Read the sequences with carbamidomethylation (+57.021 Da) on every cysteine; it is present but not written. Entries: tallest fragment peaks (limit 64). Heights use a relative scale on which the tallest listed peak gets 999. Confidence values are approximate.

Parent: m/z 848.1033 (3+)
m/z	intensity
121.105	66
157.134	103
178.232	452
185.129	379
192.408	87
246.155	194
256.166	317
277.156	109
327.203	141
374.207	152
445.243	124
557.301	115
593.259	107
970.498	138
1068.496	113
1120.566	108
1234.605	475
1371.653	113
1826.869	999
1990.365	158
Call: ALAAYIIPTADAHNSEYIAPVDAR
Probability: 0.90
Mods: none; Formula: C114H176N30O36; Theoretical neutral mass: 2541.2864 Da; Mass error: +0.7 ppm; Bonds covered: 9 of 23; Protein: Xaa-Pro aminopeptidase ApepP isoform X1 (LOC113508972, A0A7E5X445); Location: 68-91; Organism: Trichoplusia ni; Specificity: one end was not made by the enzyme
Peak identities:
m/z 246.16: y2 +AR
m/z 557.30: y5 +PVD
m/z 1120.57: y10
m/z 1234.61: y11 +N
m/z 1371.65: y12 +H
m/z 1826.87: y17
m/z 185.13: b2 +AL
m/z 256.17: b3 +A
m/z 327.20: b4 +A
m/z 157.13: a2
m/z 277.16: internal-YI
m/z 445.24: internal-YIAP

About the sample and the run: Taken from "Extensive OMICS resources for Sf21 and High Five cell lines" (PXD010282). Species listed for the study: Spodoptera frugiperda and Trichoplusia ni. Sample details: strain: High Five; material: cells; extract: tryptic peptides, high pH reversed-phase prefractionated; method: MaxQuant Andromeda peak list, HCD FTMS. For digestion, trypsin was used. The software merged each recognised isotope cluster into one peak at charge 1.